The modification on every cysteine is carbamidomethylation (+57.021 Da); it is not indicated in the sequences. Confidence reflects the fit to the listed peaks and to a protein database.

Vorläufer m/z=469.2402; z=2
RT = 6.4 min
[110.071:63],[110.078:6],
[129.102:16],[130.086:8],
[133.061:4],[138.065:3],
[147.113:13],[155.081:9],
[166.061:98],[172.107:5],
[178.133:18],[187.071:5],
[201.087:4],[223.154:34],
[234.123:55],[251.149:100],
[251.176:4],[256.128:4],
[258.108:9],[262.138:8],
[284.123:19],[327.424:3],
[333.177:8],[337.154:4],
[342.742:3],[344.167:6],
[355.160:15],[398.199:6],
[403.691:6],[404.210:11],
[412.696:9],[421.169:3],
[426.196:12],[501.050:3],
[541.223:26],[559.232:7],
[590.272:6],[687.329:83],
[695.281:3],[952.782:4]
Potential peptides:
1) IHPGEAADK (confident, 99%)
PTMs: none
Explained intensity: 67%
Cleavages seen: 7 of 8
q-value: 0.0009
Precursor neutral mass: 936.466 Da
Matched peaks: 110.071 [H immonium], 129.102 [y1-H2O], 130.086 [y1-NH3], 147.113 [y1], 155.081 [int. PG], 187.071 [int. GE], 201.087 [int. EA], 223.154 [a2], 251.149 [b2], 258.108 [int. GEA], 262.138 [y2], 284.123 [int. PGE], 333.177 [y3], 344.167 [y7++], 355.160 [int. PGEA], 403.691 [y8-H2O++], 404.210 [y4], 412.696 [y8++], 426.196 [int. PGEAA], 541.223 [int. PGEAAD], 590.272 [y6], 687.329 [y7]

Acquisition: Protein digestion was performed with trypsin. Run on Q Exactive, fragmented with HCD.